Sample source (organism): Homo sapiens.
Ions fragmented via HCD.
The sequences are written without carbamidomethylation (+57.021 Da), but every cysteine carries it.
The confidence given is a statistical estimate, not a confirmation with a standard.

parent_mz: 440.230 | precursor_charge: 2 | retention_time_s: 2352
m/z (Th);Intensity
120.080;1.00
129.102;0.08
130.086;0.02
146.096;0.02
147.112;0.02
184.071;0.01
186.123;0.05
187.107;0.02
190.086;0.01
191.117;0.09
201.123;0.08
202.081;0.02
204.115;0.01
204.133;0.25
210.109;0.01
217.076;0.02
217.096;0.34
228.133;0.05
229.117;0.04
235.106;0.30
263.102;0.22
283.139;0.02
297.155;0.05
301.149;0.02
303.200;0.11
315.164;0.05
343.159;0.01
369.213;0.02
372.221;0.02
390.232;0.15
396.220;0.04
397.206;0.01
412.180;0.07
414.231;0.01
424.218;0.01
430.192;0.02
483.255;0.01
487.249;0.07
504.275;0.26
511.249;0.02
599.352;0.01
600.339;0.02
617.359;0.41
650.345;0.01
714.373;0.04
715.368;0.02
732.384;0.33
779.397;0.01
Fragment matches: 147.11 = y1, 204.13 = y2, 303.20 = y3, 390.23 = y4, 504.28 = y5, 617.36 = y6, 732.38 = y7, 263.10 = b2, 129.10 = y1-H2O, 130.09 = y1-NH3, 186.12 = y2-H2O, 187.11 = y2-NH3, 372.22 = y4-H2O, 487.25 = y5-NH3, 599.35 = y6-H2O, 714.37 = y7-H2O, 235.11 = a2, 184.07 = internal NS-H2O, 201.12 = internal DI-CO, 202.08 = internal NS, 228.13 = internal IN, 229.12 = internal DI, 283.14 = internal NSV-H2O, 297.16 = internal INS-H2O, 301.15 = internal NSV, 315.16 = internal INS, 343.16 = internal DIN, 414.23 = internal INSV, 430.19 = internal DINS, 120.08 = Imm-F
Suggested sequence: FDINSVGK, probability 99%
Modified residues: none | Share of listed intensity explained: 83% | Bonds covered: 7 of 7 | Observed mass: 878.445 Da